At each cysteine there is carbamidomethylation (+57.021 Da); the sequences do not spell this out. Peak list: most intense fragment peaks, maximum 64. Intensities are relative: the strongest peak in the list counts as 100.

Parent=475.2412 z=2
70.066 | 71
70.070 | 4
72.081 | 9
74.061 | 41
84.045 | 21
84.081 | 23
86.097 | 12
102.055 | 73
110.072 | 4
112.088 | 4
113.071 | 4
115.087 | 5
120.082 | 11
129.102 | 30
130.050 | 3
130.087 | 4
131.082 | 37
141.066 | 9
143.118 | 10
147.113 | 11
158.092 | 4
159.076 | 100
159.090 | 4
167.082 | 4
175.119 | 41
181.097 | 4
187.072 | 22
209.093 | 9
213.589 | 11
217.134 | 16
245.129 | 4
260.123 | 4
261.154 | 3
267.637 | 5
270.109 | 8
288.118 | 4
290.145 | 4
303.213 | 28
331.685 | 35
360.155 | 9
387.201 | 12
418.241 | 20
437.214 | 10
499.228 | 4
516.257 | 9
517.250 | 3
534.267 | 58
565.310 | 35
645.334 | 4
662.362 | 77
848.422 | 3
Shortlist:
1. TGEPFDRK [0.99]
Modified residues: none; Calculated mass: 948.4665 Da; Precursor error: +1.4 ppm; Backbone bonds with an ion: 7 of 7; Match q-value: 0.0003
Ions assigned: 70.066 imm. P, 74.061 a1, 84.045 imm. E-H2O, 84.081 imm. K-NH3, 102.055 imm. E, 112.088 imm. R-NH3, 120.082 imm. F, 129.102 y1-H2O, 130.087 y1-NH3, 131.082 a2, 141.066 b2-H2O, 147.113 y1, 159.076 b2, 187.072 internal-GE, 217.134 internal-PF-CO, 245.129 internal-PF, 260.123 a3, 270.109 b3-H2O, 288.118 b3, 303.213 y2, 331.685 y5^2+, 360.155 internal-PFD, 387.201 y6-H2O^2+, 418.241 y3, 516.257 internal-PFDR, 565.310 y4, 645.334 y5-NH3, 662.362 y5, 848.422 y7

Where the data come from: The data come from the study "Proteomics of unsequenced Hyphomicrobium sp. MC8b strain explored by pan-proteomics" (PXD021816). Sample: Hyphomicrobium sp. MC8b. Experimental condition: strain: MC8b; material: cells; medium: mineral minimal medium; time: exponential phase; genome: PRJEB40967. Protein cleavage by trypsin. Instrument of acquisition: Q Exactive HF.